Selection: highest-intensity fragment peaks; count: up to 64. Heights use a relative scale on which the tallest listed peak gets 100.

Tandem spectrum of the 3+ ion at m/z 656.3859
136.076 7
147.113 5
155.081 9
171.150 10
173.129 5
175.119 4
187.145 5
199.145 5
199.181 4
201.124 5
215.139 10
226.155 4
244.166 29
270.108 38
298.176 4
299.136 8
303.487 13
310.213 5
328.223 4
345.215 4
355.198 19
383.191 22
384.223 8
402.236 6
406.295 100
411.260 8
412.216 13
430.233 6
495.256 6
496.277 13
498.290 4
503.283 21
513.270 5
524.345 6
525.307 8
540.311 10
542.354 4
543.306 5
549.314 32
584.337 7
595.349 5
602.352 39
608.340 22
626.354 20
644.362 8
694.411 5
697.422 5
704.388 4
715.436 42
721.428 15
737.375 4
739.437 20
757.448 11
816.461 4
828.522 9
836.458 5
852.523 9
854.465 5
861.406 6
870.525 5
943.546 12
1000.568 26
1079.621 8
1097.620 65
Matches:
1. LSQTITLLPGDIIVTGTPK, probability 99%
Modifications: none; Calculated monoisotopic mass: 1966.1350 Da; Precursor mass error: +0.4 ppm; Bond coverage: 15 of 18; Protein: GH23390p (Dmel\CG6028, Q95SI7); Residues: 240-258; Species: Drosophila melanogaster; Neutral mass: 1966.136 Da; Order not shown by the fragments: L1-S2, Q3-T4, I5-T6
Marked peaks: 147.11 (y1), 244.17 (y2), 345.22 (y3), 402.24 (y4), 503.28 (y5), 602.35 (y6), 715.44 (y7), 828.52 (y8), 943.55 (y9), 1000.57 (y10), 1097.62 (y11), 549.31 (y11++), 201.12 (b2), 430.23 (b4), 644.36 (b6), 757.45 (b7), 870.53 (b8), 226.16 (y2-H2O), 384.22 (y4-H2O), 584.34 (y6-H2O), 697.42 (y7-H2O), 1079.62 (y11-H2O), 540.31 (y11-H2O++), 412.22 (b4-H2O), 525.31 (b5-H2O), 626.35 (b6-H2O), 739.44 (b7-H2O), 852.52 (b8-H2O), 173.13 (a2), 155.08 (PG internal), 187.15 (TI-CO internal), 215.14 (TI internal), 270.11 (PGD internal), 310.21 (ITL-H2O internal), 328.22 (ITL internal), 383.19 (LPGD internal), 496.28 (PGDII internal), 595.35 (PGDIIV internal)

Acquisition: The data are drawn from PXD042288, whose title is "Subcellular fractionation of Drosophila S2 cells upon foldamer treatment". Sampled organism(s): Drosophila melanogaster. Conditions of this sample: material: cultured cells; medium: Schneider's Drosophila medium; time: 48 h. Proteolysis: trypsin. Spectra from Q Exactive HF, fragmentation method HCD.